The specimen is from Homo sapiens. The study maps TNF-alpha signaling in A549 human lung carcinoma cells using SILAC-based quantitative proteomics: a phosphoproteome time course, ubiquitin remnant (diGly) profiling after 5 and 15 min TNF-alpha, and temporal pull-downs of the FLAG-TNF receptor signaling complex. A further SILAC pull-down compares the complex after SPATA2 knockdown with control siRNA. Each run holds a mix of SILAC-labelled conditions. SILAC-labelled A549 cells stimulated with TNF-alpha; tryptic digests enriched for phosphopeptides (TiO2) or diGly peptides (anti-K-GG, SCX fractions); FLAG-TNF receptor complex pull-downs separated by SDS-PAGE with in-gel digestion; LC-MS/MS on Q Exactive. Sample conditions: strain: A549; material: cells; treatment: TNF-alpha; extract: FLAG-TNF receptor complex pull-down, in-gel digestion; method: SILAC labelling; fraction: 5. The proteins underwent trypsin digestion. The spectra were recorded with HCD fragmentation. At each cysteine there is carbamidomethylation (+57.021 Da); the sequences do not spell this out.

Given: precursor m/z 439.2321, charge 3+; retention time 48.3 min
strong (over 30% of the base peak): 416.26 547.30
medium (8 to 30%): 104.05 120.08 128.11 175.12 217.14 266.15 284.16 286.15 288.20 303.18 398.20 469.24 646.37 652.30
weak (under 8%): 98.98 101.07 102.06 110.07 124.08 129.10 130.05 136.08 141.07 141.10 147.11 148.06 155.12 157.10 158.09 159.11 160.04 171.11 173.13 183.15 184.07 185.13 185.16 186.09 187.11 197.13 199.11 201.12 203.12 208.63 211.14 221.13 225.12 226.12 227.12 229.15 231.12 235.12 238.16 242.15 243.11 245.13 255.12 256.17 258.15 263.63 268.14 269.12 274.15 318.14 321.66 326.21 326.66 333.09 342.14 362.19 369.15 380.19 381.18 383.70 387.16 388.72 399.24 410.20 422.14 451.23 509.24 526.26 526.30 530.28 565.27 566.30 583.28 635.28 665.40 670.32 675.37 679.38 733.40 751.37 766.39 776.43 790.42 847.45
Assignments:
y1: 175.12
y2: 303.18
y3: 416.26
y3^2: 208.63
y4: 547.30
y4^2: 274.15
y5: 646.37
y6: 733.40
y7: 790.42
y8: 847.45
b2: 284.16
b3: 398.20
b4: 469.24
b5: 526.26
b6: 583.28
b7: 670.32
y1-NH3: 158.09
y2-NH3: 286.15
y3-NH3: 399.24
y4-NH3: 530.28
b2-H2O: 266.15
b3-H2O: 380.19
b3-NH3: 381.18
b4-H2O: 451.23
b5-NH3: 509.24
b6-H2O: 565.27
b7-H2O: 652.30
b8-H2O: 751.37
a1: 128.11
a2: 256.17
internal SV-CO: 159.11
internal NA: 186.09
internal SV: 187.11
internal VM-CO: 203.12
internal MI-CO: 217.14
internal VM: 231.12
internal IQ: 242.15
internal QN: 243.11
internal MI: 245.13
Q immonium: 101.07
M immonium: 104.05
Candidate: [+42.0106]-IQNAGGSVMIQR (prob. 99%)
Mods: acetylation on the N-terminus; Elemental formula: C54H94N18O18S; Precursor error: +2.3 ppm; Bond coverage: 10 of 11; Observed mass: 1314.674 Da